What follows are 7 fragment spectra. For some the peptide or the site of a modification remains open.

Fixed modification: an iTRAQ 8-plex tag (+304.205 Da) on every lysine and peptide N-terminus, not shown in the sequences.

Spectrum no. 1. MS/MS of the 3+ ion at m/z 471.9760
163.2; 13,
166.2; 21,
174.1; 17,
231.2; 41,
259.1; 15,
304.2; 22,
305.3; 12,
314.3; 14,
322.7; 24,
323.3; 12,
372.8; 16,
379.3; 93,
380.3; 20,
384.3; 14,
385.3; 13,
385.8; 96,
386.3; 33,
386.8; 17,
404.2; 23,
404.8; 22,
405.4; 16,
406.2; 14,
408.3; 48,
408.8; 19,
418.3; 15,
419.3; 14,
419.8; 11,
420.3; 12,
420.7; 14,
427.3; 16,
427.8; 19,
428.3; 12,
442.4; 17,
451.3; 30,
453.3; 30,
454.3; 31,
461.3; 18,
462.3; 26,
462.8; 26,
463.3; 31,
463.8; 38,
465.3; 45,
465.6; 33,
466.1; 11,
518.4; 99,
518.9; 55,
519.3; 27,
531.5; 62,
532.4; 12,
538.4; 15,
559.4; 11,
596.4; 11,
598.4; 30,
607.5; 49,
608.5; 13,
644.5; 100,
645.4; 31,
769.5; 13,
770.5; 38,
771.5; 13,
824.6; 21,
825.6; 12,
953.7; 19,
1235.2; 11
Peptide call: LVAGVAFK selected as M+1
How sure: likely
Next best: none
Peak labels:
163.2; 13 (?),
166.2; 21 (?),
174.1; 17 (?),
231.2; 41 (?),
259.1; 15 (?),
304.2; 22 (?),
305.3; 12 (?),
314.3; 14 (b4-H2O²⁺),
322.7; 24 (?),
323.3; 12 (b4²⁺),
372.8; 16 (b5²⁺),
379.3; 93 (?),
380.3; 20 (?),
384.3; 14 (?),
385.3; 13 (?),
385.8; 96 (?),
386.3; 33 (?),
386.8; 17 (?),
404.2; 23 (?),
404.8; 22 (?),
405.4; 16 (?),
406.2; 14 (?),
408.3; 48 (b6²⁺),
408.8; 19 (?),
418.3; 15 (b1),
419.3; 14 (?),
419.8; 11 (?),
420.3; 12 (?),
420.7; 14 (?),
427.3; 16 (?),
427.8; 19 (?),
428.3; 12 (?),
442.4; 17 (?),
451.3; 30 (y1),
453.3; 30 (?),
454.3; 31 (?),
461.3; 18 (?),
462.3; 26 (?),
462.8; 26 (?),
463.3; 31 (?),
463.8; 38 (?),
465.3; 45 (?),
465.6; 33 (p-H2O³⁺),
466.1; 11 (?),
518.4; 99 (?),
518.9; 55 (?),
519.3; 27 (?),
531.5; 62 (?),
532.4; 12 (?),
538.4; 15 (?),
559.4; 11 (?),
596.4; 11 (?),
598.4; 30 (y2),
607.5; 49 (?),
608.5; 13 (?),
644.5; 100 (?),
645.4; 31 (?),
769.5; 13 (?),
770.5; 38 (?),
771.5; 13 (?),
824.6; 21 (?),
825.6; 12 (?),
953.7; 19 (?),
1235.2; 11 (?)

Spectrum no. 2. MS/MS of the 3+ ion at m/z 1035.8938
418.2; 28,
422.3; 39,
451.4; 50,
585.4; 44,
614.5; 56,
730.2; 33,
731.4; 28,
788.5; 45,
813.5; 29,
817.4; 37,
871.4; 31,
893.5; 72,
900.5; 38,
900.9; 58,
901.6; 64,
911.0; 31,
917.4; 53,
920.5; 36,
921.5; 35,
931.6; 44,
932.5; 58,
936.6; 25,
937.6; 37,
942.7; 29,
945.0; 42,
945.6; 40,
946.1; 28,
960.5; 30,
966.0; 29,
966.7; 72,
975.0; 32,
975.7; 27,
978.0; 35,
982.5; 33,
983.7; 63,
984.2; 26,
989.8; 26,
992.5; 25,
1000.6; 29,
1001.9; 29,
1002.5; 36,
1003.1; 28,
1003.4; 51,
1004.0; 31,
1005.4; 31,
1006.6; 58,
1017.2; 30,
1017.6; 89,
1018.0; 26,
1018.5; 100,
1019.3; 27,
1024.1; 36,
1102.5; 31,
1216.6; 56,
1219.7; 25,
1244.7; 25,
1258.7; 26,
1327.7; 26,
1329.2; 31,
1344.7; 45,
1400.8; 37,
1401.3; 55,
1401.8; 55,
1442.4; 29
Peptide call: IGDVVLSIDGISAQGMTHLEAQNK selected as M+1
How sure: very likely
Next best: none
PTMs: only the fixed ones
Matched intensity: 21%
Peak labels:
418.2; 28 (b1),
422.3; 39 (?),
451.4; 50 (y1),
585.4; 44 (?),
614.5; 56 (?),
730.2; 33 (?),
731.4; 28 (?),
788.5; 45 (b5),
813.5; 29 (?),
817.4; 37 (?),
871.4; 31 (?),
893.5; 72 (y5),
900.5; 38 (?),
900.9; 58 (?),
901.6; 64 (b6),
911.0; 31 (?),
917.4; 53 (?),
920.5; 36 (?),
921.5; 35 (?),
931.6; 44 (?),
932.5; 58 (?),
936.6; 25 (?),
937.6; 37 (?),
942.7; 29 (?),
945.0; 42 (y15²⁺),
945.6; 40 (?),
946.1; 28 (?),
960.5; 30 (?),
966.0; 29 (?),
966.7; 72 (?),
975.0; 32 (?),
975.7; 27 (?),
978.0; 35 (?),
982.5; 33 (?),
983.7; 63 (?),
984.2; 26 (?),
989.8; 26 (?),
992.5; 25 (?),
1000.6; 29 (?),
1001.9; 29 (?),
1002.5; 36 (y16²⁺),
1003.1; 28 (?),
1003.4; 51 (?),
1004.0; 31 (?),
1005.4; 31 (?),
1006.6; 58 (y6),
1017.2; 30 (?),
1017.6; 89 (?),
1018.0; 26 (?),
1018.5; 100 (?),
1019.3; 27 (?),
1024.1; 36 (?),
1102.5; 31 (y18²⁺),
1216.6; 56 (?),
1219.7; 25 (?),
1244.7; 25 (y8),
1258.7; 26 (?),
1327.7; 26 (b23²⁺),
1329.2; 31 (?),
1344.7; 45 (y23²⁺),
1400.8; 37 (?),
1401.3; 55 (?),
1401.8; 55 (?),
1442.4; 29 (?)

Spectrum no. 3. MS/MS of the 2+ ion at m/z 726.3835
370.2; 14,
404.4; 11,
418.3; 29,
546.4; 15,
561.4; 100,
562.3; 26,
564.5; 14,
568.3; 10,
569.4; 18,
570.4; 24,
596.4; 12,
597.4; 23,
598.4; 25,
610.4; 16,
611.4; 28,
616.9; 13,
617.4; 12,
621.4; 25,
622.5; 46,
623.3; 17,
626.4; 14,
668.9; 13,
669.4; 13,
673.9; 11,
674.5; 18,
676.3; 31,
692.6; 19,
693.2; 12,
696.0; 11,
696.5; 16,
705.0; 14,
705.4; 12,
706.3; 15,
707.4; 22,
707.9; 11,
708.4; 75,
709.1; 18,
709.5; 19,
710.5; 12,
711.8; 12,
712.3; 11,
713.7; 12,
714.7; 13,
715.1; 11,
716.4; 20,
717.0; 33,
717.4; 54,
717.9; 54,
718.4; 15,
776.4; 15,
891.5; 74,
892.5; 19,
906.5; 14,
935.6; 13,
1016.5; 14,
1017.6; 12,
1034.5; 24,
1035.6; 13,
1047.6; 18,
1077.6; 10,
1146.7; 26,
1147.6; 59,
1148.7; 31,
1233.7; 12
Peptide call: LQTEN(deam)GELSR
How sure: near certain
Next best: none
PTMs: deamidation on N5
Error: -3.2 ppm
Matched intensity: 32%
Peak labels:
370.2; 14 (?),
404.4; 11 (?),
418.3; 29 (b1),
546.4; 15 (b2),
561.4; 100 (y5),
562.3; 26 (y5+i),
564.5; 14 (?),
568.3; 10 (?),
569.4; 18 (?),
570.4; 24 (?),
596.4; 12 (?),
597.4; 23 (?),
598.4; 25 (?),
610.4; 16 (?),
611.4; 28 (?),
616.9; 13 (?),
617.4; 12 (?),
621.4; 25 (?),
622.5; 46 (?),
623.3; 17 (?),
626.4; 14 (?),
668.9; 13 (?),
669.4; 13 (?),
673.9; 11 (?),
674.5; 18 (?),
676.3; 31 (y6),
692.6; 19 (?),
693.2; 12 (?),
696.0; 11 (?),
696.5; 16 (?),
705.0; 14 (?),
705.4; 12 (?),
706.3; 15 (?),
707.4; 22 (?),
707.9; 11 (?),
708.4; 75 (?),
709.1; 18 (?),
709.5; 19 (?),
710.5; 12 (?),
711.8; 12 (?),
712.3; 11 (?),
713.7; 12 (?),
714.7; 13 (?),
715.1; 11 (?),
716.4; 20 (?),
717.0; 33 (?),
717.4; 54 (p-H2O²⁺),
717.9; 54 (?),
718.4; 15 (?),
776.4; 15 (b4),
891.5; 74 (b5),
892.5; 19 (b5+i),
906.5; 14 (y8),
935.6; 13 (?),
1016.5; 14 (y9-H2O),
1017.6; 12 (y9-H2O+i),
1034.5; 24 (y9),
1035.6; 13 (y9+i),
1047.6; 18 (?),
1077.6; 10 (b7),
1146.7; 26 (?),
1147.6; 59 (?),
1148.7; 31 (?),
1233.7; 12 (?)

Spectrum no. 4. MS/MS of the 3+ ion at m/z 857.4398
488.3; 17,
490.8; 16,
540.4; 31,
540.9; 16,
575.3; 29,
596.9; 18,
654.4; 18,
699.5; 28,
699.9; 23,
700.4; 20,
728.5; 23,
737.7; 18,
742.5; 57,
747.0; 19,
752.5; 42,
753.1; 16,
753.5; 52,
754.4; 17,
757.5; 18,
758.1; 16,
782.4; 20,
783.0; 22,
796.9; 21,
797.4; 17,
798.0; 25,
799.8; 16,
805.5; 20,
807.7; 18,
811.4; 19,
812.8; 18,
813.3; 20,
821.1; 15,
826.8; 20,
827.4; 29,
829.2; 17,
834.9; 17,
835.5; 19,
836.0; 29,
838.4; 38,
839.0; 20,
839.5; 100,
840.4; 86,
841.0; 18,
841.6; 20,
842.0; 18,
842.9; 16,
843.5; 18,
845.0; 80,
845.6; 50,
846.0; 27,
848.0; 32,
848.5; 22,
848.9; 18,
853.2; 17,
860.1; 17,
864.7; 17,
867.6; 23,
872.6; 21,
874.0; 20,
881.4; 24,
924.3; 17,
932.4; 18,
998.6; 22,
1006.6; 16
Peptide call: VAGHPDVVIN(deam)N(deam)AAGNFISPSER
How sure: toss-up
Next best: VAGHPDVVIN(deam)NAAGNFISPSER selected as M+1 [toss-up]; VAGHPDVVIN(deam)NAAGN(deam)FISPSER [long shot]; VAGHPDVVINN(deam)AAGNFISPSER selected as M+1 [long shot]
Protein: 2,4-dienoyl-CoA reductase [(3E)-enoyl-CoA-producing], mitochondrial (Decr1, Q64591)
Peak labels under the best match:
488.3; 17 (y4),
490.8; 16 (?),
540.4; 31 (b8²⁺),
540.9; 16 (?),
575.3; 29 (y5),
596.9; 18 (?),
654.4; 18 (?),
699.5; 28 (?),
699.9; 23 (?),
700.4; 20 (?),
728.5; 23 (?),
737.7; 18 (?),
742.5; 57 (?),
747.0; 19 (?),
752.5; 42 (?),
753.1; 16 (?),
753.5; 52 (?),
754.4; 17 (?),
757.5; 18 (?),
758.1; 16 (?),
782.4; 20 (?),
783.0; 22 (b13²⁺),
796.9; 21 (?),
797.4; 17 (?),
798.0; 25 (?),
799.8; 16 (?),
805.5; 20 (?),
807.7; 18 (?),
811.4; 19 (b14²⁺),
812.8; 18 (?),
813.3; 20 (?),
821.1; 15 (?),
826.8; 20 (?),
827.4; 29 (?),
829.2; 17 (?),
834.9; 17 (?),
835.5; 19 (y7),
836.0; 29 (?),
838.4; 38 (?),
839.0; 20 (?),
839.5; 100 (?),
840.4; 86 (?),
841.0; 18 (?),
841.6; 20 (?),
842.0; 18 (?),
842.9; 16 (?),
843.5; 18 (?),
845.0; 80 (?),
845.6; 50 (y16²⁺),
846.0; 27 (?),
848.0; 32 (?),
848.5; 22 (?),
848.9; 18 (?),
853.2; 17 (?),
860.1; 17 (?),
864.7; 17 (?),
867.6; 23 (?),
872.6; 21 (?),
874.0; 20 (?),
881.4; 24 (b6),
924.3; 17 (?),
932.4; 18 (?),
998.6; 22 (b17²⁺),
1006.6; 16 (y9)

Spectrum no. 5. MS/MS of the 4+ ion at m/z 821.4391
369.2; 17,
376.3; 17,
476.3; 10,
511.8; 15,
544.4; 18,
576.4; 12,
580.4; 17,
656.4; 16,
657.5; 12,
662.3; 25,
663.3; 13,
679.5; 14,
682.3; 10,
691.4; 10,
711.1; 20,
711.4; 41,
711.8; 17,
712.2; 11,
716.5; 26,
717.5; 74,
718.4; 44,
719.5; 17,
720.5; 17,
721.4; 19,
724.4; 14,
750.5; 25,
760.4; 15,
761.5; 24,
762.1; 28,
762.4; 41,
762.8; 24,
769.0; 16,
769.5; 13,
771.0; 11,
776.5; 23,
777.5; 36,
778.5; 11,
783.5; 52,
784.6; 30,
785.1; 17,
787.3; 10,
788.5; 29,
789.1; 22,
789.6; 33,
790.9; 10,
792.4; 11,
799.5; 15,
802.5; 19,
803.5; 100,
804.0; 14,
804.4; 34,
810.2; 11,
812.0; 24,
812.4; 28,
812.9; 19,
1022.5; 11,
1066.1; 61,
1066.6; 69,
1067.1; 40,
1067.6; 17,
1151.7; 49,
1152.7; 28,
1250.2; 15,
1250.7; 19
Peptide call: APAPAAPAAEPQAEAPVASSEQSVAVKE selected as M+1
How sure: likely
Next best: APAPAAPAAEPQAEAPVASSEQ(deam)SVAVKE [long shot]
Protein: Brain acid soluble protein 1 (Basp1, Q05175)
Peak labels under the best match:
369.2; 17 (?),
376.3; 17 (b1),
476.3; 10 (?),
511.8; 15 (?),
544.4; 18 (b3),
576.4; 12 (?),
580.4; 17 (y2),
656.4; 16 (?),
657.5; 12 (?),
662.3; 25 (?),
663.3; 13 (?),
679.5; 14 (y3),
682.3; 10 (?),
691.4; 10 (?),
711.1; 20 (?),
711.4; 41 (?),
711.8; 17 (?),
712.2; 11 (?),
716.5; 26 (?),
717.5; 74 (?),
718.4; 44 (?),
719.5; 17 (?),
720.5; 17 (?),
721.4; 19 (?),
724.4; 14 (?),
750.5; 25 (y4),
760.4; 15 (?),
761.5; 24 (?),
762.1; 28 (?),
762.4; 41 (?),
762.8; 24 (?),
769.0; 16 (?),
769.5; 13 (y12²⁺),
771.0; 11 (?),
776.5; 23 (?),
777.5; 36 (?),
778.5; 11 (?),
783.5; 52 (b6),
784.6; 30 (b6+i),
785.1; 17 (?),
787.3; 10 (?),
788.5; 29 (?),
789.1; 22 (b14²⁺),
789.6; 33 (?),
790.9; 10 (?),
792.4; 11 (?),
799.5; 15 (?),
802.5; 19 (?),
803.5; 100 (?),
804.0; 14 (?),
804.4; 34 (?),
810.2; 11 (?),
812.0; 24 (?),
812.4; 28 (?),
812.9; 19 (?),
1022.5; 11 (b9),
1066.1; 61 (y18²⁺),
1066.6; 69 (?),
1067.1; 40 (?),
1067.6; 17 (?),
1151.7; 49 (b10),
1152.7; 28 (b10+i),
1250.2; 15 (y22²⁺),
1250.7; 19 (?)

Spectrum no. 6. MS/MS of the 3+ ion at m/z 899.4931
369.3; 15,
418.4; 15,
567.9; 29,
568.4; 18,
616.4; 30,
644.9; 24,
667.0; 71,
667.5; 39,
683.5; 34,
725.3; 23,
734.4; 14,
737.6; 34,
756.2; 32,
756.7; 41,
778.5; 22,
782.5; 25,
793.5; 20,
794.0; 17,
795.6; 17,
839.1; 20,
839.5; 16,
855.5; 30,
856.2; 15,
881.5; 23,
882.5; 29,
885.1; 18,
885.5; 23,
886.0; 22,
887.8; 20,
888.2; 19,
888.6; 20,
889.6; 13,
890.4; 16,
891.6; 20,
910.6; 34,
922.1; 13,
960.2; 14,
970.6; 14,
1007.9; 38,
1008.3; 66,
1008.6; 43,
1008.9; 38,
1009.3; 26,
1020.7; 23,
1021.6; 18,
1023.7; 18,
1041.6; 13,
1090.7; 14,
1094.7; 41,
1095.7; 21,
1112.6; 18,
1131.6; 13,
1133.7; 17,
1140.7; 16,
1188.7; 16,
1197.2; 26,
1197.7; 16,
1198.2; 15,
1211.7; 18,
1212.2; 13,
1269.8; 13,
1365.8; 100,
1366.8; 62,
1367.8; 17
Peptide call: KPANDITSQLEINFGDLGR
How sure: near certain
Next best: none
PTMs: only the fixed ones
Error: -6.7 ppm
Matched intensity: 20%
Protein: SERPINE1 mRNA-binding protein 1 (Serbp1, Q6AXS5)
Peak labels:
369.3; 15 (b1²⁺),
418.4; 15 (?),
567.9; 29 (?),
568.4; 18 (?),
616.4; 30 (?),
644.9; 24 (?),
667.0; 71 (?),
667.5; 39 (?),
683.5; 34 (?),
725.3; 23 (y13²⁺),
734.4; 14 (?),
737.6; 34 (b1),
756.2; 32 (?),
756.7; 41 (?),
778.5; 22 (y7),
782.5; 25 (?),
793.5; 20 (?),
794.0; 17 (?),
795.6; 17 (?),
839.1; 20 (b10²⁺),
839.5; 16 (?),
855.5; 30 (?),
856.2; 15 (?),
881.5; 23 (?),
882.5; 29 (?),
885.1; 18 (?),
885.5; 23 (?),
886.0; 22 (?),
887.8; 20 (?),
888.2; 19 (?),
888.6; 20 (b3-NH3),
889.6; 13 (b3-NH3+i),
890.4; 16 (?),
891.6; 20 (y8),
910.6; 34 (?),
922.1; 13 (?),
960.2; 14 (b12²⁺),
970.6; 14 (?),
1007.9; 38 (?),
1008.3; 66 (b13-H2O²⁺),
1008.6; 43 (?),
1008.9; 38 (?),
1009.3; 26 (?),
1020.7; 23 (y9),
1021.6; 18 (y9+i),
1023.7; 18 (?),
1041.6; 13 (?),
1090.7; 14 (b14²⁺),
1094.7; 41 (?),
1095.7; 21 (?),
1112.6; 18 (?),
1131.6; 13 (?),
1133.7; 17 (y10),
1140.7; 16 (?),
1188.7; 16 (?),
1197.2; 26 (?),
1197.7; 16 (?),
1198.2; 15 (?),
1211.7; 18 (?),
1212.2; 13 (?),
1269.8; 13 (?),
1365.8; 100 (?),
1366.8; 62 (?),
1367.8; 17 (?)

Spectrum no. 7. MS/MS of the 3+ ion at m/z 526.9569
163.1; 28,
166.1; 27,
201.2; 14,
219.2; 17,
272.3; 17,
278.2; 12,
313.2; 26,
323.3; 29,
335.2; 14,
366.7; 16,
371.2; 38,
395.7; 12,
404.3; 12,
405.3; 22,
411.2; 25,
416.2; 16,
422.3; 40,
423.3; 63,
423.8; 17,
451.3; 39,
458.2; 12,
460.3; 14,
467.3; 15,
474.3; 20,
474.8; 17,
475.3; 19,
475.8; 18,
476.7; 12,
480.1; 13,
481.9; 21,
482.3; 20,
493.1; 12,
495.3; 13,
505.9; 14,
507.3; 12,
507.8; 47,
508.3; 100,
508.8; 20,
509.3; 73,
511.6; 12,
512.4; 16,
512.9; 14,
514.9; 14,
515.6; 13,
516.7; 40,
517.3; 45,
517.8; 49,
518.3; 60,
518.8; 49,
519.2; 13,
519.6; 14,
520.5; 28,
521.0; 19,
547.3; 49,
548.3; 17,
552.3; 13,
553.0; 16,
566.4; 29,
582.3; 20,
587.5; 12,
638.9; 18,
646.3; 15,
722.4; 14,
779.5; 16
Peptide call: IQN(deam)AGGSVMIQR
How sure: likely
Next best: IQ(deam)NAGGSVMIQR [long shot]
Peak labels under the best match:
163.1; 28 (?),
166.1; 27 (?),
201.2; 14 (?),
219.2; 17 (?),
272.3; 17 (?),
278.2; 12 (?),
313.2; 26 (?),
323.3; 29 (?),
335.2; 14 (?),
366.7; 16 (?),
371.2; 38 (?),
395.7; 12 (y7²⁺),
404.3; 12 (?),
405.3; 22 (?),
411.2; 25 (?),
416.2; 16 (y3),
422.3; 40 (?),
423.3; 63 (?),
423.8; 17 (b6²⁺),
451.3; 39 (?),
458.2; 12 (?),
460.3; 14 (?),
467.3; 15 (b7²⁺),
474.3; 20 (?),
474.8; 17 (?),
475.3; 19 (?),
475.8; 18 (?),
476.7; 12 (?),
480.1; 13 (?),
481.9; 21 (?),
482.3; 20 (?),
493.1; 12 (?),
495.3; 13 (?),
505.9; 14 (?),
507.3; 12 (?),
507.8; 47 (b8-H2O²⁺),
508.3; 100 (?),
508.8; 20 (?),
509.3; 73 (?),
511.6; 12 (?),
512.4; 16 (?),
512.9; 14 (?),
514.9; 14 (?),
515.6; 13 (?),
516.7; 40 (b8²⁺),
517.3; 45 (?),
517.8; 49 (?),
518.3; 60 (a2),
518.8; 49 (?),
519.2; 13 (?),
519.6; 14 (?),
520.5; 28 (?),
521.0; 19 (?),
547.3; 49 (y4),
548.3; 17 (y4+i),
552.3; 13 (?),
553.0; 16 (?),
566.4; 29 (?),
582.3; 20 (b9²⁺),
587.5; 12 (?),
638.9; 18 (b10²⁺),
646.3; 15 (y5),
722.4; 14 (?),
779.5; 16 (?)

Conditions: This sample is of Rattus norvegicus origin. The sample: strain: Sprague Dawley; material: primary neonatal cardiomyocytes; treatment: anti-Flag immunoprecipitation; medium: DMEM/F12 with 10% fetal bovine serum; mixed conditions: 3 Flag-MEF2A transfected and 3 non-transfected control IPs. Protease for the digest: trypsin. The fragmentation method was CID, and the measurements were made on Orbitrap Fusion. Expect fragment mass errors of up to 0.5 m/z.